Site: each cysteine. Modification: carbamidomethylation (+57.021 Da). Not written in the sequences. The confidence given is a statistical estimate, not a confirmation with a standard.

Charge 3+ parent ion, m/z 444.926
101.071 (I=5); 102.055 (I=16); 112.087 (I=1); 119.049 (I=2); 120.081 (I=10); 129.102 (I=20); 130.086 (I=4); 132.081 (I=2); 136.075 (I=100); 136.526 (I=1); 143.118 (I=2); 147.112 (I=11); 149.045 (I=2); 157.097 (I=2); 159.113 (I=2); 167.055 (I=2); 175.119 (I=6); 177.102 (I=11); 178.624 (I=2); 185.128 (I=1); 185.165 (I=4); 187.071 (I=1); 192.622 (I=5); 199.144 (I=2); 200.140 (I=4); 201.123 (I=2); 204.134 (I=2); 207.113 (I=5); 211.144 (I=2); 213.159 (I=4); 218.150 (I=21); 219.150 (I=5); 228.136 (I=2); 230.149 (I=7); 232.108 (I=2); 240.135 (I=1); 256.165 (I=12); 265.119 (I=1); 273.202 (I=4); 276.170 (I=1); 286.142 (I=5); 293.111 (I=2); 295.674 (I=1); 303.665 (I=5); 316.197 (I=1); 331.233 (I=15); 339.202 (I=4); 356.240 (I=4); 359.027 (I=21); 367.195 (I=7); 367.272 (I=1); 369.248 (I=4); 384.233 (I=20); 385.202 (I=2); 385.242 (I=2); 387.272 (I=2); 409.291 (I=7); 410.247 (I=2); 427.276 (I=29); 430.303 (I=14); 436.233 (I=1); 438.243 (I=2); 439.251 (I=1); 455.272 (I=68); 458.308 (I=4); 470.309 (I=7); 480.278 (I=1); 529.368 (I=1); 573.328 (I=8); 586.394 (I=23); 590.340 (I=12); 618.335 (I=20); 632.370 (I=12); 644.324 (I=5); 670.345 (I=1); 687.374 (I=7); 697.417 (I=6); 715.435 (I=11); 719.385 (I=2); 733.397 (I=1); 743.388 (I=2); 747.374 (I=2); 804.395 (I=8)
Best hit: RVQAYEGVVIAK
Probability correct: 0.99
Bond coverage: 9 of 11 | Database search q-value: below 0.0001 | Source protein: Large ribosomal subunit protein bL19 (rplS, A0A104HHL0) | Residues: 43-54 | Order not shown by the fragments: R1-Q3
Annotation:
101.071  immonium Q
102.055  immonium E
112.087  immonium R-NH3
120.081  b2-NH3++
129.102  y1-H2O
130.086  y1-NH3
136.075  immonium Y
147.112  y1
157.097  GV internal
185.128  IA internal
185.165  VI-CO internal
187.071  EG internal
192.622  b3++
199.144  VV internal
200.140  y2-H2O
201.123  y2-NH3
213.159  VI internal
218.150  y2
228.136  b4++
256.165  GVV internal
265.119  YE-CO internal
286.142  EGV internal
293.111  YE internal
331.233  y3
356.240  a3
369.248  GVVI internal
384.233  b3
427.276  a4
430.303  y4
438.243  b4-NH3
439.251  p-NH3+++
455.272  b4
529.368  y5
586.394  y6
590.340  a5
618.335  b5
697.417  y7-H2O
715.435  y7
719.385  a6
747.374  b6
804.395  b7

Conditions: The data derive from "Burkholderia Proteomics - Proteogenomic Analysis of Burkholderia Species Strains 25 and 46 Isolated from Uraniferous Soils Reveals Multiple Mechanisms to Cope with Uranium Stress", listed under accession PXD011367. The sample derives from Burkholderia sp. H5.7(2011). Recorded for this sample: strain: SRS-46; genome: SAMN08567954; material: cells; treatment: untreated (no uranium); dose: 0 µM uranium; time: 1 day; medium: 4 M medium with 0.04% yeast extract. The peptides result from digestion with trypsin. Instrument used: Q Exactive.